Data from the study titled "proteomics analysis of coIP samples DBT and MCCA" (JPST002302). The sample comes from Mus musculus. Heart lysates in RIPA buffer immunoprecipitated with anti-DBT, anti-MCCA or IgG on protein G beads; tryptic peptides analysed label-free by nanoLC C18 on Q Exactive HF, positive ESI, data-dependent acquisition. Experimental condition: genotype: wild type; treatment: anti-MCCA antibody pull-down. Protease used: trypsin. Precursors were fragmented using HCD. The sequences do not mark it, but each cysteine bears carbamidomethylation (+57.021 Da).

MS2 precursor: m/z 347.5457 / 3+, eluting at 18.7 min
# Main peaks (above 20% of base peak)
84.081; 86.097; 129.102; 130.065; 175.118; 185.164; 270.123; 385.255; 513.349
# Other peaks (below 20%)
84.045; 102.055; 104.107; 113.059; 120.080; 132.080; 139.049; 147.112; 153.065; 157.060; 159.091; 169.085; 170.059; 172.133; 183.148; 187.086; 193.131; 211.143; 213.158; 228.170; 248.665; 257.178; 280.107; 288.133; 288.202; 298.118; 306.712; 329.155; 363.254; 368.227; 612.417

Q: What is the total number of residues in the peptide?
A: The peptide has 8 residues.

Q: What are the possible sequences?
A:
1. EWLVKPIR 0.99

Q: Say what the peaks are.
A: {"imm. E-H2O": 84.045, "imm. K-NH3": 84.081, "imm. L/I": 86.097, "a1": 102.055, "imm. W": 159.091, "y1": 175.118, "internal PI-CO": 183.148, "internal LV-CO": 185.164, "y3++": 193.131, "internal PI": 211.143, "internal LV": 213.158, "internal VK": 228.170, "y4-NH3++": 248.665, "y4++": 257.178, "a2": 288.133, "y2": 288.202, "b2-H2O": 298.118, "y5++": 306.712, "y6++": 363.254, "y3-NH3": 368.227, "y3": 385.255, "y4": 513.349, "y5": 612.417}

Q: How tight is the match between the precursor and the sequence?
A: With a calculated m/z of 347.5466, the error comes to -2.5 ppm.